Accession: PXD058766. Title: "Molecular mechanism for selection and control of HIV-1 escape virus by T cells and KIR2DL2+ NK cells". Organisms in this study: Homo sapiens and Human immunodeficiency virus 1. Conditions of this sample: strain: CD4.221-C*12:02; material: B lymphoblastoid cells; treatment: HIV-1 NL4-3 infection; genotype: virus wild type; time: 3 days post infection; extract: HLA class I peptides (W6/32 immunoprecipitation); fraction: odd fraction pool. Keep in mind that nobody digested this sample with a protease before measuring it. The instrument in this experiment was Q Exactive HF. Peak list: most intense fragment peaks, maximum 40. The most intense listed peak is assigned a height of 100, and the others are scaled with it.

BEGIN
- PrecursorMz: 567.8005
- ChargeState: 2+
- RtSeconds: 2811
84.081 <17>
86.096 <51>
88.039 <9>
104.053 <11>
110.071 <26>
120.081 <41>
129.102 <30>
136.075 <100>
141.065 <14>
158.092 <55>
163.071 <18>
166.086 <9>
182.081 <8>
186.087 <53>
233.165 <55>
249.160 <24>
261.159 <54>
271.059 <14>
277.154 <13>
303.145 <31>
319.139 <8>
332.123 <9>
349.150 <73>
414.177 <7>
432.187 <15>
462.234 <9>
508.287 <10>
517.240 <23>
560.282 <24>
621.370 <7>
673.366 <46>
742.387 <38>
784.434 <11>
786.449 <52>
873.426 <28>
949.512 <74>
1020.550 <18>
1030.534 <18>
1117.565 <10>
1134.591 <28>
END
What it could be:
1. NAYIIKEHF	very strong, 99%
Calculated monoisotopic mass: 1133.5869 Da
Precursor mass error: -0.4 ppm
Share of listed intensity explained: 69%
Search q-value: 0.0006
Source protein: Regulator of microtubule dynamics protein 1 (RMDN1, Q96DB5)
Protein positions: 186-194
Labelled peaks:
166.086 y1 +F
303.145 y2 +H
432.187 y3 +E
560.282 y4 +K
673.366 y5 +I
786.449 y6 +I
949.512 y7 +Y
1020.550 y8 +A
186.087 b2 +NA
349.150 b3 +Y
462.234 b4 +I
414.177 y3-H2O
332.123 b3-NH3
158.092 a2
1134.591 p
249.160 int YI-CO
277.154 int YI
508.287 int IKEH
84.081 imm K-NH3
86.096 imm L/I
110.071 imm H
120.081 imm F
136.075 imm Y